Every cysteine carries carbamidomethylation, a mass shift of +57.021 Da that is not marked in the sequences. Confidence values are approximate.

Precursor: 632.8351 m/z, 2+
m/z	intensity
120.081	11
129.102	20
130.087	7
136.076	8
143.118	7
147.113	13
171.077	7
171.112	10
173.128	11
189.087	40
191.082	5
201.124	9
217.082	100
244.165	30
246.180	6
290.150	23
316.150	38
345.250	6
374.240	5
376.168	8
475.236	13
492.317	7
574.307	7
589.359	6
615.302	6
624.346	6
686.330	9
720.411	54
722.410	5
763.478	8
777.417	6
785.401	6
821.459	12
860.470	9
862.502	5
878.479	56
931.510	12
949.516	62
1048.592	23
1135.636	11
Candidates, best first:
#1 SQ(deam)VAGTPMFVVK (firm, 99%)
Modifications: deamidation on Q2
Error: +1.8 ppm
Matched intensity: 76%
Backbone bonds with an ion: 9 of 11
From protein: Elongation factor 2 (EEF2, P13639)
Observed mass: 1263.656 Da
Residues whose order the peaks leave open: S1-Q2, P7-M8
Peak assignments: {"y1": 147.113, "y2": 246.180, "y3": 345.250, "y4": 492.317, "y6": 720.411, "y7": 821.459, "y8": 878.479, "y9": 949.516, "y10": 1048.592, "b2": 217.082, "b3": 316.150, "y1-H2O": 129.102, "y1-NH3": 130.087, "y8-H2O": 860.470, "y9-H2O": 931.510, "a2": 189.087, "int VA-CO": 143.118, "int VA": 171.112, "int PMF": 376.168, "int PMFV": 475.236, "int PMFVV": 574.307, "immonium F": 120.081}

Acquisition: Organism(s): Homo sapiens. Conditions of this sample: run type: fraction series; strain: HEK293; material: cells; fraction: 19. Fragmented by HCD.